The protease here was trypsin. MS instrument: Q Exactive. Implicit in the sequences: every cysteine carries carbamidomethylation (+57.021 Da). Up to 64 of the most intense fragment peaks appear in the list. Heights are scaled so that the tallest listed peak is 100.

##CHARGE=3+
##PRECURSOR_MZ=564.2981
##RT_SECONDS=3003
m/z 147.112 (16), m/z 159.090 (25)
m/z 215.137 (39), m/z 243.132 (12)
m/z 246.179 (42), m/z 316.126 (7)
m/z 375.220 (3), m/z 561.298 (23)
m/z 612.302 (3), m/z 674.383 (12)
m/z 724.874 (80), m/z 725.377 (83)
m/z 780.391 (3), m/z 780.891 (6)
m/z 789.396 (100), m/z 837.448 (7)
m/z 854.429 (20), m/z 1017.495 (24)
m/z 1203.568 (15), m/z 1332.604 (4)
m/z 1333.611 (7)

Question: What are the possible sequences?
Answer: IEGRPTAEYLWEVK
Conf.: secure

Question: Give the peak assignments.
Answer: 147.112 (y1), 246.179 (y2), 375.220 (y3), 561.298 (y4), 674.383 (y5), 837.448 (y6), 724.874 (y12²⁺), 789.396 (y13²⁺), 243.132 (b2), 854.429 (b8), 1017.495 (b9), 780.391 (y13-H2O²⁺), 215.137 (a2), 316.126 (int(WE)), 159.090 (imm. W), 725.377 (y12²⁺ 13C), 780.891 (y13-H2O²⁺ 13C)